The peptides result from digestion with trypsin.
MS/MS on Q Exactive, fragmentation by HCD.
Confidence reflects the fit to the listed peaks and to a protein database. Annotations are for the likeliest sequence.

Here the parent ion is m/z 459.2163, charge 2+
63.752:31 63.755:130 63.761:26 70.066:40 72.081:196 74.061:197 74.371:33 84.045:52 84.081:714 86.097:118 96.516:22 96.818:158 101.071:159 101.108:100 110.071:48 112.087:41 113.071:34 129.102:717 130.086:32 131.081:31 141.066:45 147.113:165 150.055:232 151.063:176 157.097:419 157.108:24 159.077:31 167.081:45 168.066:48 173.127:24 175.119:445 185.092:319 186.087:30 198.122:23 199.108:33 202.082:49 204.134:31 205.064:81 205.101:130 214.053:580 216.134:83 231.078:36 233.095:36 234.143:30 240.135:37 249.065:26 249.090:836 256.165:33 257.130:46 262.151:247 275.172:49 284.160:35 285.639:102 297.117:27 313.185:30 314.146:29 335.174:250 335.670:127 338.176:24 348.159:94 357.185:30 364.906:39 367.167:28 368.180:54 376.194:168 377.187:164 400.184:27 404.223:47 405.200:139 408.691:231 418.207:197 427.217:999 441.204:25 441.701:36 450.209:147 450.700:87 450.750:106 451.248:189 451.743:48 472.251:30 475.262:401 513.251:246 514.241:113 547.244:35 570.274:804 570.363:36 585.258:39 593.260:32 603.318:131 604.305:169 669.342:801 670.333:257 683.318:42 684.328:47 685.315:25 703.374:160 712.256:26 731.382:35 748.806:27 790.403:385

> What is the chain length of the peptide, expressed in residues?
Peptide length = 8 residues.

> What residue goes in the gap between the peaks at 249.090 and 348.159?
The observed gap, 99.069, agrees with the residue mass of valine (V), 99.068.

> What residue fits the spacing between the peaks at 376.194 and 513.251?
Spacing 137.057 -> histidine (H), residue mass 137.059.

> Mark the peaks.
y1 +R (175.119); y2 +S (262.151); y3 +N (376.194); y4 +H (513.251); y4++ (257.130); y5 +G (570.274); y5++ (285.639); y6 +V (669.342); y6++ (335.174); y7++ +M[Oxidation] (408.691); b2 +TM[Oxidation] (249.090); b3 +V (348.159); y1-H2O (157.108); y7-NH3++ (400.184); b2-CH4SO (185.092); b2-H2O (231.078); b3-CH4SO (284.160); a1 (74.061); precursor-CH4SO++ (427.217); precursor-H2O++ (450.209); precursor-NH3++ (450.700); imm V (72.081); imm H (110.071); imm R-NH3 (112.087)

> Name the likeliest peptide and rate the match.
TM[Oxidation]VGHNSR
Match confidence: 0.99
Likely also present: KSVEATQR, 2+, precursor 459.75. Ions: b2 (216.134); y3 (404.223); y4 (475.262); y5 (604.305); y6 (703.374); y7 (790.403)